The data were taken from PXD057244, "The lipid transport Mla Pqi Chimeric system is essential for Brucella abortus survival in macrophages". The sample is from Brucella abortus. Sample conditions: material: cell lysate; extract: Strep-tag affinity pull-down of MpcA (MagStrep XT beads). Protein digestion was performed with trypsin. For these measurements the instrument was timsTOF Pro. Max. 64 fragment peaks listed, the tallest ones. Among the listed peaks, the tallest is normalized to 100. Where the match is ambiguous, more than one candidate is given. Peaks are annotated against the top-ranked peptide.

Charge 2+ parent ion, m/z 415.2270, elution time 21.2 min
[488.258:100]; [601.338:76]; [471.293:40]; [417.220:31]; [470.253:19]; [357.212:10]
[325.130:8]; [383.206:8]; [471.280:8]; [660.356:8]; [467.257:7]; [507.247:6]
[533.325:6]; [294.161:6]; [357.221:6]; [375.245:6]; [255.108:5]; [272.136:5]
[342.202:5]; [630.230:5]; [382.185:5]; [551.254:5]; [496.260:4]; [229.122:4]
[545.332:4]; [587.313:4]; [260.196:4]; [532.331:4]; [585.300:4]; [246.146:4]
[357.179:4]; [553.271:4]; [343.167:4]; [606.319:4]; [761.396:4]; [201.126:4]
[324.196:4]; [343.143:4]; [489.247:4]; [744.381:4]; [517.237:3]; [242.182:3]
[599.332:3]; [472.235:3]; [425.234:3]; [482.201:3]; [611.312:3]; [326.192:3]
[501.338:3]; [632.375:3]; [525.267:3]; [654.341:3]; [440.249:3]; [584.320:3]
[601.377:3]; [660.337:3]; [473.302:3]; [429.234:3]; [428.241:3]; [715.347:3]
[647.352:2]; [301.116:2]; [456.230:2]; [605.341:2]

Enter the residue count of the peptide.
It contains 9 residues.

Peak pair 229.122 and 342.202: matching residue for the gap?
Subtraction gives 113.080, which matches the residue mass of leucine or isoleucine (L/I) (113.084).

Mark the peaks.
y5 = 417.22, y6 +A = 488.26, y7 +L = 601.34, b2 +DL = 229.12, b3 +L = 342.20, b5 +AG = 470.25, y3-NH3 = 272.14, y4-NH3 = 343.17, y7-NH3 = 584.32, b3-H2O = 324.20, a2 = 201.13

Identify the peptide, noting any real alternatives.
DLLAGAGGR (confidence 90%)

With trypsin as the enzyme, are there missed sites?
None were missed.

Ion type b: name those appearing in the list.
b2, b3 and b5.

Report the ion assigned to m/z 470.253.
The ion observed at m/z 470.253 is b5. It represents the first 5 residues (DLLAG), charge 1+.